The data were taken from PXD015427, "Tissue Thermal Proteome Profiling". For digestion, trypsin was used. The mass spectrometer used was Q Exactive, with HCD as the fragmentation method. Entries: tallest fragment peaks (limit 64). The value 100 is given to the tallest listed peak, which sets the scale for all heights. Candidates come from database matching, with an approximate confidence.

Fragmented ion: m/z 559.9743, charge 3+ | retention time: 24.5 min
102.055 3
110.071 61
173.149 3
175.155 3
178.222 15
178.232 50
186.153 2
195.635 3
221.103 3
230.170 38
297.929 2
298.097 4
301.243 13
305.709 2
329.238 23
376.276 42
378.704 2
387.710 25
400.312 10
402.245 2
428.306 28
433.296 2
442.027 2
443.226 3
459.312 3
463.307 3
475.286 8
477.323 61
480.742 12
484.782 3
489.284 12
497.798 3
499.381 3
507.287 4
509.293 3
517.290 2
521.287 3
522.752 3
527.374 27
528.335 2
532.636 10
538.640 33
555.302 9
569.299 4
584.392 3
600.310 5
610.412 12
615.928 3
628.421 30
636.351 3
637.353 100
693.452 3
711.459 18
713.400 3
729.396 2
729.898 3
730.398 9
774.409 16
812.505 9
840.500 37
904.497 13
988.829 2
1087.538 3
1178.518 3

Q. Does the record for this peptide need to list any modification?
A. Yes, specifically a TMT 6/10/11-plex tag on the N-terminus, oxidation on M5, carbamidomethylation on C8 and a TMT 6/10/11-plex tag on K10.

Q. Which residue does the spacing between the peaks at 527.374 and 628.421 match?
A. The gap equals 101.047 and corresponds to threonine (T), which has a residue mass of 101.048.

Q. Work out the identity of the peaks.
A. {"y3": 637.353, "imm. H": 110.071, "y2": 477.323, "y1": 376.276, "intact tag": 230.170, "b6-64": 840.500, "parent-64(3+)": 538.640, "b4": 628.421, "b2": 428.306, "b3": 527.374, "y4(2+)": 387.710, "b1": 329.238, "b5-64": 711.459, "y4": 774.409, "a1": 301.243, "b6": 904.497, "b4-18": 610.412, "a2": 400.312, "internal-HC(+57.02)": 298.097, "b7(2+)": 521.287, "y7-64": 1087.538, "imm. E": 102.055, "y5-18(2+)": 443.226, "a3": 499.381, "y2-18": 459.312, "y4-18(2+)": 378.704}

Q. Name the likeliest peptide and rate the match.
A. (+229.16)-VVVTM(+15.99)EHC(+57.02)TK(+229.16)
Estimated probability: 99%

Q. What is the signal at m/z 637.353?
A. Peak at m/z 637.353, assigned y3: the last 3 residues (CTK), charge 1+.

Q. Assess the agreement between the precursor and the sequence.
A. The calculated m/z equals 559.9738; accordingly, the error equals +0.9 ppm.

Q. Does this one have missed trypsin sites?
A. Missed sites: 0.